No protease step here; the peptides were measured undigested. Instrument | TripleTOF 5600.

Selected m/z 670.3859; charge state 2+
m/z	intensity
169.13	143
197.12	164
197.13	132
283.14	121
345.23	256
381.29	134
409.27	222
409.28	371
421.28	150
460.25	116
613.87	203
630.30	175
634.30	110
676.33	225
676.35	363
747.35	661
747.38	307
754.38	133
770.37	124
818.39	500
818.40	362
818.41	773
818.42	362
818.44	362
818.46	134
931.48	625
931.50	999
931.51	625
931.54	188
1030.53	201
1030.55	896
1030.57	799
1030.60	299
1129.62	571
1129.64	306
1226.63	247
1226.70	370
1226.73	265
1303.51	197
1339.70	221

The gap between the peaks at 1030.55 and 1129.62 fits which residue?
Gap of 99.07 observed, consistent with residue mass 99.07 for valine (V).

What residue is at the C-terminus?
It is glycine (G).

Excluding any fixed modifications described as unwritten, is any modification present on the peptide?
No modification to report.

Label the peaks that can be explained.
- 345.23: y3
- 460.25: y4
- 676.33: y6
- 747.35: y7
- 818.40: y8
- 931.48: y9
- 1030.55: y10
- 1129.62: y11
- 1226.70: y12
- 409.28: b4
- 381.29: a4

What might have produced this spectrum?
  IPVVIAASEDRLG, probability 99%

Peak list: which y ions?
y3, y4, y6, y7, y8, y9, y10, y11 and y12.

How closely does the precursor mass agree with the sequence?
Computed m/z 670.3826, giving +4.9 ppm error.

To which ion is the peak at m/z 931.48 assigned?
m/z 931.48: y9, the last 9 residues (IAASEDRLG), charge 1+.

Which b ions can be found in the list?
b4.